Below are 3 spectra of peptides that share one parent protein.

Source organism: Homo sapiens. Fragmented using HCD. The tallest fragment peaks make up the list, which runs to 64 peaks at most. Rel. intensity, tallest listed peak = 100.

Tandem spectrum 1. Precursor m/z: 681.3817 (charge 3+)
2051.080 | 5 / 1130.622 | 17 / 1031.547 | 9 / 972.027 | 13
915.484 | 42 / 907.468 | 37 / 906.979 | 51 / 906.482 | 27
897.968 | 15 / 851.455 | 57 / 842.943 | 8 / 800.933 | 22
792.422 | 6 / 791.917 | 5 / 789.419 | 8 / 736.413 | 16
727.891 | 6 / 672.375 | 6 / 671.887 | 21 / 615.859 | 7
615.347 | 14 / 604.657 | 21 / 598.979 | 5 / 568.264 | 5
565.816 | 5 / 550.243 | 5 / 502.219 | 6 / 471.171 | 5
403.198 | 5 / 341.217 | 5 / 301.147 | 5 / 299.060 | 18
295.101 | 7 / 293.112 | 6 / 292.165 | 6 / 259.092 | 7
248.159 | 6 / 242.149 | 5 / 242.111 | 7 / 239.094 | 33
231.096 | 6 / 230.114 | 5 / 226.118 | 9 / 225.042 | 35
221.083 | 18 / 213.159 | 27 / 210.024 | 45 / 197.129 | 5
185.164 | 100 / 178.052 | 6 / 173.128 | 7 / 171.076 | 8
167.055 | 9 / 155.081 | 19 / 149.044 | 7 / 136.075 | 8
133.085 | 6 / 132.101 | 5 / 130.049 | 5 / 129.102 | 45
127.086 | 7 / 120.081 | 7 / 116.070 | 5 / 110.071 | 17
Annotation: 248.159 (y2), 789.419 (y6), 1031.547 (y8), 1130.622 (y9), 565.816 (y9 2+), 615.347 (y10 2+), 671.887 (y11 2+), 736.413 (y12 2+), 800.933 (y13 2+), 851.455 (y14 2+), 915.484 (y15 2+), 972.027 (y16 2+), 213.159 (b2), 341.217 (b3), 129.102 (y1-H2O), 116.070 (y2-NH3 2+), 727.891 (y12-NH3 2+), 791.917 (y13-H2O 2+), 792.422 (y13-NH3 2+), 842.943 (y14-NH3 2+), 906.482 (y15-H2O 2+), 906.979 (y15-NH3 2+), 185.164 (a2), 230.114 (int(QT)), 231.096 (int(TE)), 242.149 (int(LQ)), 259.092 (int(EE))
Sequence: VLQTEELVVNKQQRETK - 99%

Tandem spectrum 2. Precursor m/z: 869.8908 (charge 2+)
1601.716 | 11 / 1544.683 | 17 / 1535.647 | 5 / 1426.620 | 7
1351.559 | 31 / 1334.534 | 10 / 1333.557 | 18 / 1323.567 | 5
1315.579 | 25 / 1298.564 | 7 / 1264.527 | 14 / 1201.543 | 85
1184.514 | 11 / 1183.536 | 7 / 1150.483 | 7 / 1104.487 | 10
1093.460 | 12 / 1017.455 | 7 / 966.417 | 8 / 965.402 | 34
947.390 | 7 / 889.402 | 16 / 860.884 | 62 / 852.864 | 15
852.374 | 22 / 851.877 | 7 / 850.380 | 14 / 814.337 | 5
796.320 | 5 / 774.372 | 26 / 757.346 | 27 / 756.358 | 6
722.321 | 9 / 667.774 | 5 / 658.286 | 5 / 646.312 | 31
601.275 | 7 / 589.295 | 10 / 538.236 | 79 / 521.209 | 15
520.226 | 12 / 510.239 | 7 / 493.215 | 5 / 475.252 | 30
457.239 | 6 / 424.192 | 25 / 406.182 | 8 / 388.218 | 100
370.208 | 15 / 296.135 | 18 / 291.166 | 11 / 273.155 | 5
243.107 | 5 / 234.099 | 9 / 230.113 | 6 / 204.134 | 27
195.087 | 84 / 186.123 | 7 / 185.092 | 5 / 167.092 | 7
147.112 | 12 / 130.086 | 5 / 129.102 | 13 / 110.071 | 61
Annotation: 147.112 (y1), 204.134 (y2), 291.166 (y3), 388.218 (y4), 475.252 (y5), 589.295 (y6), 646.312 (y7), 774.372 (y8), 889.402 (y9), 1017.455 (y10), 1104.487 (y11), 1201.543 (y12), 601.275 (y12 2+), 1315.579 (y13), 1544.683 (y15), 1601.716 (y16), 195.087 (b2), 296.135 (b3), 424.192 (b4), 538.236 (b5), 722.321 (b7), 850.380 (b8), 965.402 (b9), 1093.460 (b10), 1150.483 (b11), 1264.527 (b12), 1351.559 (b13), 1535.647 (b15), 129.102 (y1-H2O), 130.086 (y1-NH3), 186.123 (y2-H2O), 273.155 (y3-H2O), 370.208 (y4-H2O), 457.239 (y5-H2O), 756.358 (y8-H2O), 757.346 (y8-NH3), 1183.536 (y12-H2O), 1184.514 (y12-NH3), 1298.564 (y13-NH3), 1426.620 (y14-NH3), 406.182 (b4-H2O), 520.226 (b5-H2O), 521.209 (b5-NH3), 947.390 (b9-H2O), 1333.557 (b13-H2O), 1334.534 (b13-NH3), 667.774 (b13-NH3 2+), 167.092 (a2), 510.239 (a5), 1323.567 (a13), 860.884 (parent-H2O 2+), 185.092 (int(PS)), 230.113 (int(TQ)), 243.107 (int(QN)), 110.071 (H immonium)
Sequence: HGTQNPSQDQGNSPSGK - 99%

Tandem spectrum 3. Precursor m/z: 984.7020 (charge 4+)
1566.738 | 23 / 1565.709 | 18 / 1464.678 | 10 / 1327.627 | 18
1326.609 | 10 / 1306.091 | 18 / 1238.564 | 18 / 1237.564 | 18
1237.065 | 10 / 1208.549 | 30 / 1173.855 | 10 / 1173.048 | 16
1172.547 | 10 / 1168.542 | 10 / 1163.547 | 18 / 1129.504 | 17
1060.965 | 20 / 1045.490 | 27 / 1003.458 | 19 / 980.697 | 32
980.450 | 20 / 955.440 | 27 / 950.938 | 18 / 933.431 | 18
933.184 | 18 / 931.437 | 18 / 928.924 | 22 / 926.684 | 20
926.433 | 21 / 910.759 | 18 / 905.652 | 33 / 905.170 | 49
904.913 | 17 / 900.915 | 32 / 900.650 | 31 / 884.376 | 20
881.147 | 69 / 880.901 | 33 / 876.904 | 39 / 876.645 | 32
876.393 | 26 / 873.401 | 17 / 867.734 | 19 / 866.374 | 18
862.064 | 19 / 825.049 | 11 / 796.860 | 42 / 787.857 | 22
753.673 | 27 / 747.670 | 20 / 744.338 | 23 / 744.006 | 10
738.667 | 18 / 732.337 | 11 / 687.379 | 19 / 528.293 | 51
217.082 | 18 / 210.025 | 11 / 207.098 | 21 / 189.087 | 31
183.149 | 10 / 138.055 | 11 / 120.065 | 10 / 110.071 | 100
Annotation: 120.065 (y1), 207.098 (y2), 687.379 (y6), 931.437 (y8), 1045.490 (y9), 1208.549 (y10), 1464.678 (y12), 1565.709 (y13), 1172.547 (y20 2+), 1237.065 (y21 2+), 825.049 (y21 3+), 1168.542 (y30 3+), 217.082 (b2), 884.376 (b8), 1326.609 (b12), 732.337 (b13 2+), 796.860 (b14 2+), 1003.458 (b18 2+), 1060.965 (b19 2+), 1129.504 (b20 2+), 1173.855 (b30 3+), 1163.547 (y20-H2O 2+), 866.374 (b8-H2O), 787.857 (b14-H2O 2+), 873.401 (b16-NH3 2+), 189.087 (a2), 980.450 (parent-NH3 4+), 110.071 (H immonium), 980.697 (parent-NH3 4+ M+1), 1173.048 (y20 2+ M+1), 1237.564 (y21 2+ M+1)
Sequence: ESSESHNIVITEHEVAQDDHLTQQYNEDRNPIST - 99%

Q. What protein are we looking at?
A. Semenogelin-2 (SEMG2, Q02383).

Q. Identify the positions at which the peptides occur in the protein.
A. HGTQNPSQDQGNSPSGK (137-153), VLQTEELVVNKQQRETK (195-211), ESSESHNIVITEHEVAQDDHLTQQYNEDRNPIST (549-582).

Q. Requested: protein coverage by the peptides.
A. Coverage by residue: 68 of 582 (12%).